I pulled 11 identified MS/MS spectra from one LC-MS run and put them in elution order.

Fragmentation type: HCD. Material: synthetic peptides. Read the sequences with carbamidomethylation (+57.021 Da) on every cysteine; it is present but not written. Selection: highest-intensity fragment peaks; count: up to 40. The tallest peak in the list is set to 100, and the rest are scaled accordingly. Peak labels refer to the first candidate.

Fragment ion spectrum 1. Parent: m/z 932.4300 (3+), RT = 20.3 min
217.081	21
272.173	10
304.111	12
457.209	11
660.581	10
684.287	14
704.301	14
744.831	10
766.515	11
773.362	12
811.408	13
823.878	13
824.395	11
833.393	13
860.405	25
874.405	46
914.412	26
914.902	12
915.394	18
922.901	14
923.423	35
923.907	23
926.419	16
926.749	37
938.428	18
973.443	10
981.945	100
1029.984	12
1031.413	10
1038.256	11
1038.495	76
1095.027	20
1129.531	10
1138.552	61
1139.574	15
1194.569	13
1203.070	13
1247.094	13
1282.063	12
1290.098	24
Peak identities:
773.362	y13++
823.878	y14++ +T
874.405	y15++ +T
938.428	y16++ +Q
981.945	y17++ +S
1038.495	y18++ +L
1095.027	y19++ +L
1138.552	y20++ +S
1203.070	y21++ +E
1290.098	y23++ +SS
860.405	y23+++
217.081	b2 +SE
304.111	b3 +S
833.393	b8
973.443	y17-NH3++
1029.984	y18-NH3++
1129.531	y20-H2O++
1194.569	y21-NH3++
926.419	precursor-H2O+++
926.749	precursor-NH3+++
Best match: SESSESLLSQTTGNSNHYHHHVTSR
How sure: 0.90
PTMs: none; Measured neutral mass: 2794.268 Da

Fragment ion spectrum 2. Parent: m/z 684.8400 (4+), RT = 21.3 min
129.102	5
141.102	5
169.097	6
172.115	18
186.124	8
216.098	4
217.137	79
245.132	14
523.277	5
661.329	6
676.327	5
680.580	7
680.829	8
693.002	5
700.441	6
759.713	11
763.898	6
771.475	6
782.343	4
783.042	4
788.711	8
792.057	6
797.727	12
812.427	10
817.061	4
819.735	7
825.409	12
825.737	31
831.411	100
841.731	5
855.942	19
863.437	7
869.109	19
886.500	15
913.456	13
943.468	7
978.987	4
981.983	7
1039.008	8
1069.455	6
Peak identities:
523.277	y5
763.898	y14++
812.427	y15++ +P
855.942	y16++ +S
913.456	y17++ +D
981.983	y18++ +H
1039.008	y19++ +N
693.002	y19+++
759.713	y21+++ +SL
797.727	y22+++ +N
831.411	y23+++ +T
869.109	y24+++ +I
245.132	b2 +MI
129.102	y1-H2O
217.137	a2
680.580	precursor-NH3++++
216.098	TN internal
680.829	precursor-NH3++++ isotope
Best match: MITNSLNHDSPPSTPPRRPDTSTSK
How sure: 0.90
PTMs: none; Measured neutral mass: 2735.331 Da

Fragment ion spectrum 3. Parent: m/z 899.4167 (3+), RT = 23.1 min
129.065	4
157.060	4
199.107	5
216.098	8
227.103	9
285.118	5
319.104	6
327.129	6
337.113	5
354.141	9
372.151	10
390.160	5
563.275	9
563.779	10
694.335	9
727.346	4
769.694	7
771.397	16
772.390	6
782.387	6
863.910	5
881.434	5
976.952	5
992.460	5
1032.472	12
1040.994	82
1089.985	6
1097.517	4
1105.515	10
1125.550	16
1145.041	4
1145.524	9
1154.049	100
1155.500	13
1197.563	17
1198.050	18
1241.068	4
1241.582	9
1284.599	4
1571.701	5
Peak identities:
771.397	y7
1125.550	y10 +PQE
563.275	y10++
863.910	y15++
992.460	y17++ +WA
1040.994	y18++ +P
1105.515	y19++ +E
1154.049	y20++ +P
1197.563	y21++ +S
1241.068	y22++ +S
1284.599	y23++ +S
129.065	b2 +AG
216.098	b3 +S
390.160	b5 +SS
1571.701	b15
1032.472	y18-NH3++
1145.041	y20-H2O++
1145.524	y20-NH3++
285.118	b4-H2O
372.151	b5-H2O
199.107	TP internal
227.103	PE internal
563.779	y10++ isotope
Best match: AGSSSPEPWARPSCTPQEGGCPRPK
How sure: 0.90
PTMs: only the fixed ones; Measured neutral mass: 2695.228 Da

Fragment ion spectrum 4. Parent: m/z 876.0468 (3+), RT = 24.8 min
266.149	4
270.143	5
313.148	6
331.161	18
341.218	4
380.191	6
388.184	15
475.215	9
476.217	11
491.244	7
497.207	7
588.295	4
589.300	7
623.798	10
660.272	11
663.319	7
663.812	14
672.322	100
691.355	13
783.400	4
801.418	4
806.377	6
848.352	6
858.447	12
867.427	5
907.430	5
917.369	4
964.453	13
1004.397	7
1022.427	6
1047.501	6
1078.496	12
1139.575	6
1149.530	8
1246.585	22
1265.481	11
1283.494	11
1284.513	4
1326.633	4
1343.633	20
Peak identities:
491.244	y4
691.355	y6 +SI
806.377	y7 +D
907.430	y8 +T
964.453	y9 +G
1078.496	y10 +N
1149.530	y11 +A
1246.585	y12 +P
623.798	y12++
1343.633	y13 +P
672.322	y13++
497.207	b5
660.272	b6 +Y
848.352	b8 +ST
1022.427	b10 +SS
1283.494	b12 +CT
663.319	y13-H2O++
663.812	y13-NH3++
917.369	b9-H2O
1004.397	b10-H2O
1265.481	b12-H2O
266.149	PPA internal
380.191	PPAN internal
Best match: SGTNHYSTSSCTPPANGTDSIMANR
How sure: 0.99
PTMs: only the fixed ones; Measured neutral mass: 2625.119 Da

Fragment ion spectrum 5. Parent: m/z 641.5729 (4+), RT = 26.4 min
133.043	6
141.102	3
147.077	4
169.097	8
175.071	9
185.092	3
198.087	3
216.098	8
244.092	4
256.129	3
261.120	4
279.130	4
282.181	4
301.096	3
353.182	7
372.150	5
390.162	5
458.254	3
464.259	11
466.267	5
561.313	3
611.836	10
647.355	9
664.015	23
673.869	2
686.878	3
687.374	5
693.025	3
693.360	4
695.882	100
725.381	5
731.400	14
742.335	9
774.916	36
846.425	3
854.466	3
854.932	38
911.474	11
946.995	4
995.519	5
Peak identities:
561.313	y10++
611.836	y11++ +T
647.355	y12++ +A
695.882	y13++ +P
464.259	y13+++
731.400	y14++ +A
774.916	y15++ +S
854.932	y16++ +C
911.474	y17++ +I
946.995	y18++ +A
995.519	y19++ +P
664.015	y19+++
693.025	y20+++ +S
725.381	y21+++ +P
175.071	b2 +SS
390.162	b4 +SQ
742.335	b8
686.878	y13-H2O++
687.374	y13-NH3++
846.425	y16-NH3++
244.092	b3-H2O
372.150	b4-H2O
147.077	a2
141.102	PA-CO internal
169.097	PA internal
185.092	PS internal
198.087	SQ-H2O internal
216.098	SQ internal
256.129	SPA internal
282.181	PAI internal
353.182	PSPA internal
466.267	PSPAI internal
133.043	imm(C(cam))
693.360	y20+++ isotope
Best match: SSSQPSPAICSAPATLTPRSPHASR
How sure: 0.99
PTMs: only the fixed ones; Measured neutral mass: 2562.262 Da

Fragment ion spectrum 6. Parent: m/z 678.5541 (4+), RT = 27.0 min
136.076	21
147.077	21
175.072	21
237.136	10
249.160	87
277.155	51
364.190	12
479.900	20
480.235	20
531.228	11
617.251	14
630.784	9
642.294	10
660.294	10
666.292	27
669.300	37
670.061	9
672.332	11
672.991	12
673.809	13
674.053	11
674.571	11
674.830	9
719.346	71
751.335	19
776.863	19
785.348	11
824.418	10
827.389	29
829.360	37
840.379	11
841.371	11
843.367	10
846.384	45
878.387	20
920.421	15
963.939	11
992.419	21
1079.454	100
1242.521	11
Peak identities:
878.387	y7
719.346	y12++
479.900	y12+++
776.863	y13++ +D
827.389	y14++ +T
920.421	y16++ +GE
963.939	y17++ +S
846.384	y23+++
175.072	b2 +SS
785.348	b8
666.292	b7-H2O
147.077	a2
674.053	precursor-H2O++++
480.235	y12+++ isotope
Best match: SSPSHSTTSGETDPTTIFPCKECGK
How sure: 0.90
PTMs: only the fixed ones; Measured neutral mass: 2710.187 Da

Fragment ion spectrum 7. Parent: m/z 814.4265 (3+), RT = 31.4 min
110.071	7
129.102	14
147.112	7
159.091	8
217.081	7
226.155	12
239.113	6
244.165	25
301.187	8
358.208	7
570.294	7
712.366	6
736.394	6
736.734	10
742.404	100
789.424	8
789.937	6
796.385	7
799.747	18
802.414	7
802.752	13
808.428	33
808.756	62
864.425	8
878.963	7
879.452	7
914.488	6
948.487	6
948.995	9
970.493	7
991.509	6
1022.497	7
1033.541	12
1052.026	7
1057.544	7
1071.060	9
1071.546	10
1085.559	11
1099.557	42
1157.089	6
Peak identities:
147.112	y1 +K
244.165	y2 +P
301.187	y3 +G
358.208	y4 +G
864.425	y10
878.963	y18++
742.404	y23+++
217.081	b2 +TD
789.424	b15++
970.493	b19++
1071.060	b22++ +GSG
1099.557	b23++ +G
129.102	y1-H2O
226.155	y2-H2O
570.294	y12-H2O++
948.487	y19-NH3++
796.385	b8-NH3
1033.541	b21-H2O++
808.428	precursor-H2O+++
808.756	precursor-NH3+++
110.071	imm(H)
948.995	y19-NH3++ isotope
Best match: TDAAGLRQALLSSHRFSGAGSGGPK
How sure: 0.90
PTMs: none; Measured neutral mass: 2440.258 Da

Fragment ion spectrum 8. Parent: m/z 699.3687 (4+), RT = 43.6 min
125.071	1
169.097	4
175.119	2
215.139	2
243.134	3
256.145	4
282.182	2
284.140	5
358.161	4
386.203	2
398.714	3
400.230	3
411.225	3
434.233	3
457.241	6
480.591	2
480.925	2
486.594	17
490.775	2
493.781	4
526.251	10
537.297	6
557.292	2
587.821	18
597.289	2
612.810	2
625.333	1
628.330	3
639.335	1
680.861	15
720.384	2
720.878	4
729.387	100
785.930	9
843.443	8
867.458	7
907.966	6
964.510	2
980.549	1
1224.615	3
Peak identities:
175.119	y1 +R
400.230	y3 +PQ
493.781	y8++
537.297	y9++ +S
587.821	y10++ +T
680.861	y11++ +W
729.387	y12++ +P
486.594	y12+++
785.930	y13++ +L
843.443	y14++ +D
907.966	y15++ +E
964.510	y16++ +L
243.134	b2 +LE
557.292	b5 +KDA
628.330	b6 +A
398.714	b8++ +AP
867.458	b9 +A
434.233	b9++
980.549	b10 +L
490.775	b10++
1224.615	b12 +ED
612.810	b12++
720.384	y12-H2O++
720.878	y12-NH3++
215.139	a2
169.097	AP internal
256.145	PW-CO internal
282.182	PAL internal
284.140	PW internal
358.161	LED internal
386.203	KDAA internal
411.225	PALE internal
526.251	PALED internal
639.335	PALEDL internal
Best match: LEKDAAAPALEDLPWTSPGYLRPQR
How sure: 0.99
PTMs: none; Measured neutral mass: 2793.446 Da

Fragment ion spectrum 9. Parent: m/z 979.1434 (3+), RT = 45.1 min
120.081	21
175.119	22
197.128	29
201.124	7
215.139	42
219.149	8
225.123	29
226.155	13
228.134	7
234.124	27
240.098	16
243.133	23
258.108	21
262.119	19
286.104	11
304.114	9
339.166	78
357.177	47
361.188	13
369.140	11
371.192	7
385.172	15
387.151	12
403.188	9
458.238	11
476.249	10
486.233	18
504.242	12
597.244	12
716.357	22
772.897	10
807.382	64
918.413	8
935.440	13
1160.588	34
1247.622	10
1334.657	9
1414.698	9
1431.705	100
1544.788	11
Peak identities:
175.119	y1 +R
597.244	y4 +CFD
807.382	y6 +PI
935.440	y7 +Q
1160.588	y9 +PK
1247.622	y10 +S
1334.657	y11 +S
1431.705	y12 +P
716.357	y12++
1544.788	y13 +L
772.897	y13++
243.133	b2 +EL
357.177	b3 +N
504.242	b4 +F
918.413	y7-NH3
225.123	b2-H2O
339.166	b3-H2O
486.233	b4-H2O
215.139	a2
476.249	a4
201.124	VT internal
226.155	PK internal
228.134	LN internal
234.124	NF-CO internal
240.098	EQ-H2O internal
258.108	EQ internal
262.119	NF internal
286.104	TDS-H2O internal
304.114	TDS internal
361.188	NFV internal
369.140	EQE-H2O internal
371.192	QEL internal
387.151	EQE internal
120.081	imm(F)
Best match: ELNFVTDSVEQELPSSPKQPICFDR
How sure: 0.99
PTMs: only the fixed ones; Measured neutral mass: 2934.408 Da

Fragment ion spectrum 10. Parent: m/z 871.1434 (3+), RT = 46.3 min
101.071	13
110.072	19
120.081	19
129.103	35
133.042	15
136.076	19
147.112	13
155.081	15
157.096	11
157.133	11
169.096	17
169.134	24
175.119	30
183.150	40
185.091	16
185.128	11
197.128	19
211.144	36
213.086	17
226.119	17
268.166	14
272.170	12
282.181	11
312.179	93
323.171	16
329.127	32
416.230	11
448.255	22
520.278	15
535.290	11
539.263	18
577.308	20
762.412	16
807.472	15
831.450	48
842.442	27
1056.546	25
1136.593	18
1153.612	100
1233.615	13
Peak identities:
175.119	y1 +R
312.179	y2 +H
831.450	y7
416.230	y7++
1056.546	y9 +PQ
1153.612	y10 +P
577.308	y10++
185.128	b2 +LA
807.472	b9
520.278	y9-NH3++
1136.593	y10-NH3
157.133	a2
129.103	GV-CO internal
155.081	GP internal
157.096	GV internal
169.096	AP internal
183.150	PL-CO internal
185.091	PD-CO internal
211.144	PL internal
213.086	PD internal
226.119	PQ internal
268.166	GPL internal
282.181	PLA internal
323.171	PPQ internal
329.127	PAC internal
539.263	PACPL internal
101.071	imm(Q)
110.072	imm(H)
133.042	imm(C(cam))
Best match: LAQGVGPLAPACPLLPPQPPLPDHR
How sure: 0.90
PTMs: only the fixed ones; Measured neutral mass: 2610.408 Da

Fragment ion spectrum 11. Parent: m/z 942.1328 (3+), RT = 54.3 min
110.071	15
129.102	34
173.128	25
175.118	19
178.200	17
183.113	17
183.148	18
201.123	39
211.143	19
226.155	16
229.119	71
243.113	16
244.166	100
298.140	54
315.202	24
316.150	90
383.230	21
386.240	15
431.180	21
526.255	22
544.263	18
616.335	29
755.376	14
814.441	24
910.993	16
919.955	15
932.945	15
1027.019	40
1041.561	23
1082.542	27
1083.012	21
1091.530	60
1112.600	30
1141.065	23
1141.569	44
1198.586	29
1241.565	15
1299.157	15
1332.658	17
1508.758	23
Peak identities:
244.166	y2 +PK
315.202	y3 +A
386.240	y4 +A
814.441	y7 +WLE
1041.561	y9 +VQ
1112.600	y10 +A
1508.758	y13 +CHV
1027.019	y18++
1091.530	y19++ +E
1141.065	y20++ +V
1198.586	y21++ +D
229.119	b2 +LD
316.150	b3 +S
544.263	b5 +LD
129.102	y1-H2O
226.155	y2-H2O
1082.542	y19-H2O++
1083.012	y19-NH3++
298.140	b3-H2O
526.255	b5-H2O
932.945	b17-H2O++
201.123	a2
431.180	DSLD internal
110.071	imm(H)
1141.569	y20++ isotope
Best match: LDSLDVESEQTVCHVAVQWLEAAPK
How sure: 0.99
PTMs: only the fixed ones; Measured neutral mass: 2823.377 Da